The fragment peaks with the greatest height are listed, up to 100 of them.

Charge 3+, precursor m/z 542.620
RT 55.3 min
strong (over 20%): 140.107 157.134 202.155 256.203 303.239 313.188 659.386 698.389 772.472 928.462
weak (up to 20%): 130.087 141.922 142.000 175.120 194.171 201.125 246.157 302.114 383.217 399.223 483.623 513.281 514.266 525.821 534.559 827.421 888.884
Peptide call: K[+56.0262]VDWLTEK[+56.0262]MHAR
Conf.: medium
Not ruled out: [+56.0262]-KVDWLTEK[+56.0262]MHAR - very low
The doubt is over which residue is modified.
Annotated peaks (first sequence): 157.13: a1, 175.12: y1, 246.16: y2, 256.20: a2, 383.22: y3, 399.22: b3, 514.27: internal VDWL, 698.39: b5, 827.42: y6

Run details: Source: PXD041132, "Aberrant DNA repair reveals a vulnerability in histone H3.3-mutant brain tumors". Organism of origin: Homo sapiens. Total extracts run on SDS-PAGE; histone and SNAP-H3.3 bands excised, propionylated, trypsin digested, C8 StageTip cleaned; C18 nanoLC 50-min gradient, Q Exactive HF DDA top10. Experimental condition: run type: blank. Digestion enzyme: trypsin. Mass spectrometer: Q Exactive HF. Fragmentation method: HCD.